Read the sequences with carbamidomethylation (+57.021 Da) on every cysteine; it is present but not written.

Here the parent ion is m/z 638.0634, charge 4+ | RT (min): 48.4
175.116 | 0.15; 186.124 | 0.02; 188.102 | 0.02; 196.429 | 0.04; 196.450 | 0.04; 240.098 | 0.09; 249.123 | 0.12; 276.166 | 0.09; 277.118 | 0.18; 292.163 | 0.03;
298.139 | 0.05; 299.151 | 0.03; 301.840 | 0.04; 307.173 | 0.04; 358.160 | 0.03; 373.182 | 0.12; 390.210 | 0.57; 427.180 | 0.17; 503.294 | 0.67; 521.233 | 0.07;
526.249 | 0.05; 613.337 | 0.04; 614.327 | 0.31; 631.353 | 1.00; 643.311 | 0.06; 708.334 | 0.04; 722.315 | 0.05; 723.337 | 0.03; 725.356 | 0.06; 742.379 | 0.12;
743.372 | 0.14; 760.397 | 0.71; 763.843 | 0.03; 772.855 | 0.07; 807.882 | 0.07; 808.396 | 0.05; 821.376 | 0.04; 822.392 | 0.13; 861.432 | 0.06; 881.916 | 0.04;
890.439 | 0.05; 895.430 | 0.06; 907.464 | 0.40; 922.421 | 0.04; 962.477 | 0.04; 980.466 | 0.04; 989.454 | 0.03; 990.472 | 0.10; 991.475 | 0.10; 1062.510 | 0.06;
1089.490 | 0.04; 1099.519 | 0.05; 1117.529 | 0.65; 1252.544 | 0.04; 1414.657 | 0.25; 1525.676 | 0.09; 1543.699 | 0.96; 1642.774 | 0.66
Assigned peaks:
175.116  y_1
276.166  y_2
390.210  y_3
503.294  y_4
631.353  y_5
760.397  y_6
907.464  y_7
292.163  b_2
521.233  b_4
723.337  b_6
822.392  b_7
980.466  b_9
1117.529  b_10
373.182  b_10^3
643.311  b_12^2
1414.657  b_13
1543.699  b_14
1642.774  b_15
895.430  b_16^2
613.337  y_5-H2O
614.327  y_5-NH3
307.173  y_5-H2O^2
742.379  y_6-H2O
743.372  y_6-NH3
890.439  y_7-NH3
708.334  y_12-NH3^2
1099.519  b_10-H2O
1525.676  b_14-H2O
763.843  b_14-NH3^2
249.123  int(FE-CO)
277.118  int(FE)
298.139  int(PAE)
358.160  int(EEV)
427.180  int(PAEE)
526.249  int(PAEEV)
Proposed peptides:
1. KYNDTTVSAHPAEEVFEQLNTR, probability 99%
Mass error: +2.0 ppm
Intensity explained: 87%
Protein match: ubiquitinyl hydrolase 1 (SMACR_08750, A0A8S9A009)
Protein's organism: Sordaria macrospora
Residues whose order the peaks leave open: K1-Y2, N3-D4, S8-A9, P11-A12

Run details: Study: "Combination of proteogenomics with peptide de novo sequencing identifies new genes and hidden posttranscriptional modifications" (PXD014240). Organism(s): Sordaria macrospora. Experimental condition: strain: R19027 (wild type); genotype: wild type; genome: PRJNA391581; material: mycelium; time: 7 days; medium: BMM liquid medium; method: trypsin digestion, pH 8. Proteolytic enzyme: trypsin.